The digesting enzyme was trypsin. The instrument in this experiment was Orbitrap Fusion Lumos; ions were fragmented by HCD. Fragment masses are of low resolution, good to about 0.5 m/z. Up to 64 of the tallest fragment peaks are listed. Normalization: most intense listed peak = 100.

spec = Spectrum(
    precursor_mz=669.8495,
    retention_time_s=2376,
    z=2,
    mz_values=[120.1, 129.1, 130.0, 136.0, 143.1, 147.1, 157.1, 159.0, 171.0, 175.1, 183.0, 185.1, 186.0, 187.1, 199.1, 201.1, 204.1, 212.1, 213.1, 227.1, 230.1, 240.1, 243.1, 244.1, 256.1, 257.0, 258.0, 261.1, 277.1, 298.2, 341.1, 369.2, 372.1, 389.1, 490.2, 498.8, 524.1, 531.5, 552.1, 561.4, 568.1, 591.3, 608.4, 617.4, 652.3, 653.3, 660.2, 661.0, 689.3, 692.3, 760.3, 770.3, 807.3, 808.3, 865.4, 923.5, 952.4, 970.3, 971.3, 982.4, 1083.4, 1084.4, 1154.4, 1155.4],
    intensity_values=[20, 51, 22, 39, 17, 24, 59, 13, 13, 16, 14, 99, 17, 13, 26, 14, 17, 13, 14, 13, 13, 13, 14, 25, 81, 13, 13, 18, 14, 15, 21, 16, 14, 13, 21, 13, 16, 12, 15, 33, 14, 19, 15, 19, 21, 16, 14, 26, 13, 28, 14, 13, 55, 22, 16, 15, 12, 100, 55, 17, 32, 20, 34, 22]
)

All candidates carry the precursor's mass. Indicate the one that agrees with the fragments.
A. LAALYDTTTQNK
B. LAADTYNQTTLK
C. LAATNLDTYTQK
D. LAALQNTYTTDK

It's A: LAALYDTTTQNK. Matched b and y ions by option: 13 for A, 5 for B, 6 for C and 7 for D.

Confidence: very high
Peak annotations: 129.1 -> y1-H2O | 136.0 -> imm Y | 147.1 -> y1 | 157.1 -> a2 | 185.1 -> b2 | 243.1 -> y2-H2O | 256.1 -> b3 | 261.1 -> y2 | 341.1 -> a4 | 369.2 -> b4 | 372.1 -> y3-NH3 | 389.1 -> y3 | 490.2 -> y4 | 591.3 -> y5 | 661.0 -> p-H2O 2+ | 692.3 -> y6 | 807.3 -> y7 | 808.3 -> y7 isotope | 952.4 -> y8-H2O | 970.3 -> y8 | 971.3 -> y8 isotope | 1083.4 -> y9 | 1084.4 -> y9 isotope | 1154.4 -> y10 | 1155.4 -> y10 isotope